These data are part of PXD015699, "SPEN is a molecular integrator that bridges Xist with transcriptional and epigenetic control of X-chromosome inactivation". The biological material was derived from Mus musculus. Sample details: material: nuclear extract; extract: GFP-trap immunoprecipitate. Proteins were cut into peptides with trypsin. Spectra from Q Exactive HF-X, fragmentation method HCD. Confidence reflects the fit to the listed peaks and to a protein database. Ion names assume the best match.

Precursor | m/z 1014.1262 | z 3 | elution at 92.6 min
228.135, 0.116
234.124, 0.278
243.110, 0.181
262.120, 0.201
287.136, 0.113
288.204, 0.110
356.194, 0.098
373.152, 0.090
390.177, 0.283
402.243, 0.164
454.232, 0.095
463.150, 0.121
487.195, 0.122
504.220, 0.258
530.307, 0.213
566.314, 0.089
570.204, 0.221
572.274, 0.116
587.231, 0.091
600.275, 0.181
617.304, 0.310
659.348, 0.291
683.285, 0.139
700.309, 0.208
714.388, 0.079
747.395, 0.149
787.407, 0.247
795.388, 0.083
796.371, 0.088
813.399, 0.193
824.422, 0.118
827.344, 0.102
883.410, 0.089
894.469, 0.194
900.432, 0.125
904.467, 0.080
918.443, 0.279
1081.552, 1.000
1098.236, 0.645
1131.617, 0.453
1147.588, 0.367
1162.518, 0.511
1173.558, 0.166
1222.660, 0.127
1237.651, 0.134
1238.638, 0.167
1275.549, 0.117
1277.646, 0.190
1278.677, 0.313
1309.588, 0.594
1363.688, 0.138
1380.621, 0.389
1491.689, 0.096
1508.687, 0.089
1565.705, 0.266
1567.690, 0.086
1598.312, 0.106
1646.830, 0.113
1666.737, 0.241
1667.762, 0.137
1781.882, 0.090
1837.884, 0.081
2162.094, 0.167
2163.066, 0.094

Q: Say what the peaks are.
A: 288.204 y2 +IR; 402.243 y3 +N; 530.307 y4 +Q; 659.348 y5 +E; 787.407 y6 +Q; 918.443 y7 +M; 1162.518 y9 +ED; 1309.588 y10 +F; 1380.621 y11 +A; 1508.687 y12 +Q; 1565.705 y13 +G; 1666.737 y14 +T; 883.410 y15 2+ +V; 587.231 b5; 700.309 b6 +L; 813.399 b7 +L; 900.432 b8 +S; 1275.549 b11 +EMD; 570.204 b5-NH3; 683.285 b6-NH3; 795.388 b7-H2O; 796.371 b7-NH3; 287.136 internal TGQ; 356.194 internal QNI; 463.150 internal SEMD

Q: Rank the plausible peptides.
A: QEEEALLSEMDVTGQAFEDMQEQNIR (99%)
Looks chimeric with: NFQNIFPPSATLHLSNIPPSVSEDDLKSLFSSNGGVVK, charge 4, m/z 1014.77; its peaks: 262.120 b2; 390.177 b3; 504.220 b4; 617.304 b5; 894.469 y9; 2162.094 y21